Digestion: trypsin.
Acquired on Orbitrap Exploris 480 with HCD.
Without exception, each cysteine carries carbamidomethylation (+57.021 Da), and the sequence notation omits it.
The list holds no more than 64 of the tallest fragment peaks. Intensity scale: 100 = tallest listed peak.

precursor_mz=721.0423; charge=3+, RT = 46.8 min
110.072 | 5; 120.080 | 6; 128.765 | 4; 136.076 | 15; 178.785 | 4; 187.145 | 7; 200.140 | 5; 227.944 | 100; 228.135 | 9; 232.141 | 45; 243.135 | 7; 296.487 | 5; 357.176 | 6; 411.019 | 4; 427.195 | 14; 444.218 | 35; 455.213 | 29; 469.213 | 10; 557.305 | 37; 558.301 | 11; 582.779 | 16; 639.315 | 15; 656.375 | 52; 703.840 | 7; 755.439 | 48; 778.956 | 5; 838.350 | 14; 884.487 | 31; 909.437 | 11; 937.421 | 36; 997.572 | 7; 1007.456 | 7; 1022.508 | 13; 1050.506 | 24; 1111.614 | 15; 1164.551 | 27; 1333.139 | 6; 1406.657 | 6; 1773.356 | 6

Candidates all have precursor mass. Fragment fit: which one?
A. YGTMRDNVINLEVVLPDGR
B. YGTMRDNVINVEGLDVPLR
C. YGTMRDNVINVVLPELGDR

Answer: A (YGTMRDNVINLEVVLPDGR). b and y ions matched in the spectrum: 17 for A, 8 for B and 8 for C.

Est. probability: 0.99
Marked peaks:
* 656.375 = y6
* 755.439 = y7
* 232.141 = y2
* 557.305 = y5
* 937.421 = b8
* 444.218 = y4
* 884.487 = y8
* 1164.551 = b10
* 1050.506 = b9
* 582.779 = b10^2
* 136.076 = Imm-Y
* 639.315 = b11^2
* 1111.614 = y10
* 427.195 = y4-NH3
* 838.350 = b7
* 1022.508 = a9
* 469.213 = b8^2
* 228.135 = internal IN
* 997.572 = y9
* 243.135 = internal LE
* 703.840 = b12^2
* 1406.657 = b12
* 357.176 = internal NLE
* 200.140 = internal IN-CO